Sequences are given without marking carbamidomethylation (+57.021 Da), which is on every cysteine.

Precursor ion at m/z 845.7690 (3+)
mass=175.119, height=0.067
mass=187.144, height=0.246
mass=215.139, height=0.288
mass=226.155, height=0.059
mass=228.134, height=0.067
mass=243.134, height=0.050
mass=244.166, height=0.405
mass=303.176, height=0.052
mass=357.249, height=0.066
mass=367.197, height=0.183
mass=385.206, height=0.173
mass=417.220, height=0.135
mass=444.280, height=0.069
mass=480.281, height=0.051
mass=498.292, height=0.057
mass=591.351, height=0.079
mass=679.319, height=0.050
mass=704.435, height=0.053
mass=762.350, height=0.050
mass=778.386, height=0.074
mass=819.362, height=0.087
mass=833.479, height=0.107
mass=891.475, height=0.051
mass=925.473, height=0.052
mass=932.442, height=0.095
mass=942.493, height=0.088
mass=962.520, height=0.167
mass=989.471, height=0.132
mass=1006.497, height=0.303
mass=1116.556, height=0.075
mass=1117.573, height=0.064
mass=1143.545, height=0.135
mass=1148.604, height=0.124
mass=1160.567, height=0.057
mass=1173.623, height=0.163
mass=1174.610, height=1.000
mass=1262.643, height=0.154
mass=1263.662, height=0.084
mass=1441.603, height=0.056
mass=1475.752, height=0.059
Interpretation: KGSINM(ox)DGLGK(carb)INWEELFSLPK
Match confidence: 90%
Calculated monoisotopic mass: 2534.2839 Da
Intensity explained: 38%
Cleavages seen: 14 of 21
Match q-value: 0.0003
Protein match: phosphoenolpyruvate carboxykinase (GTP) (DPMN_174514, A0A9D4E6I1)
Location: 582-603
Species: Dreissena polymorpha
Precursor neutral mass: 2534.285 Da
Fragment ions: y(2)-H2O (226.155), internal GLG (228.134), y(2) (244.166), y(3) (357.249), y(4) (444.280), y(5) (591.351), y(6) (704.435), b(7) (762.350), b(14)-H2O++ (778.386), b(8) (819.362), y(7) (833.479), b(10)-CH4SO (925.473), b(9) (932.442), y(8) (962.520), b(10) (989.471), b(11)-NH3 (1143.545), y(9) (1148.604), b(11) (1160.567), y(10) (1262.643)

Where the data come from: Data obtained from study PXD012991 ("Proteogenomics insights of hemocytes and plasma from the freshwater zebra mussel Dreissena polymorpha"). The sample was sourced from Dreissena polymorpha. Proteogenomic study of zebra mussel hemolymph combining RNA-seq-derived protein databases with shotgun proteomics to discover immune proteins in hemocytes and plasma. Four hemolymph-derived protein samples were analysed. Digestion protease: trypsin. What were the spectra measured on? Q Exactive.